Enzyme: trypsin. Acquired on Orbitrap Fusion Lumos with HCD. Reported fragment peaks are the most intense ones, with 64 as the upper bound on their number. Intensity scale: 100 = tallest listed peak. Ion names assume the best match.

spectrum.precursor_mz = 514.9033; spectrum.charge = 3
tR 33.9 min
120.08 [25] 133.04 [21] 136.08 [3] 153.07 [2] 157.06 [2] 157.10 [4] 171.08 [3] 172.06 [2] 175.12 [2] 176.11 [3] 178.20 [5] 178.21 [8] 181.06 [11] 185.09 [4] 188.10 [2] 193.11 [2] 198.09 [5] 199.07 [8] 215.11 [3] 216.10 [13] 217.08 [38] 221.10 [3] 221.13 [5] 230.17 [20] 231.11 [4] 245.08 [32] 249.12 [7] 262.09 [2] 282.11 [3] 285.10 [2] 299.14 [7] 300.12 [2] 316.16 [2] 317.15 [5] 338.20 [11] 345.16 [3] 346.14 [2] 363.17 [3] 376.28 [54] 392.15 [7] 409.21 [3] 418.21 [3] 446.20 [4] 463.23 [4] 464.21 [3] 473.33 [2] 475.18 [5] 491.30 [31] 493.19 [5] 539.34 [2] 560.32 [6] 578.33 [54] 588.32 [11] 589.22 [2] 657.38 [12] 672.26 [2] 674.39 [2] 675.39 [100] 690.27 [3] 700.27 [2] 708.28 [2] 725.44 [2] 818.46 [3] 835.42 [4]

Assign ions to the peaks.
376.28,y1 +K[TMT6plex]
491.30,y2 +D
578.33,y3 +S
675.39,y4 +P
338.20,y4^2
835.42,y5 +C[Carbamidomethyl]
418.21,y5^2
245.08,b2 +DE
392.15,b3 +F
493.19,b4 +T
708.28,b6 +NT
560.32,y3-H2O
657.38,y4-H2O
409.21,y5-H2O^2
475.18,b4-H2O
589.22,b5-H2O
690.27,b6-H2O
217.08,a2
157.10,internal PS-CO
185.09,internal PS
188.10,internal TN-CO
198.09,internal TN-H2O
216.10,internal TN
221.13,internal FT-CO
231.11,internal FT-H2O
249.12,internal FT
262.09,internal TC[Carbamidomethyl]
282.11,internal PSD-H2O
299.14,internal TNT-H2O
300.12,internal PSD
317.15,internal TNT
345.16,internal FTN-H2O
363.17,internal FTN
464.21,internal FTNT
120.08,imm. F
133.04,imm. C(cam)
230.17,cleaved tag

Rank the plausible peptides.
DEFTNTC[Carbamidomethyl]PSDK[TMT6plex] (0.99)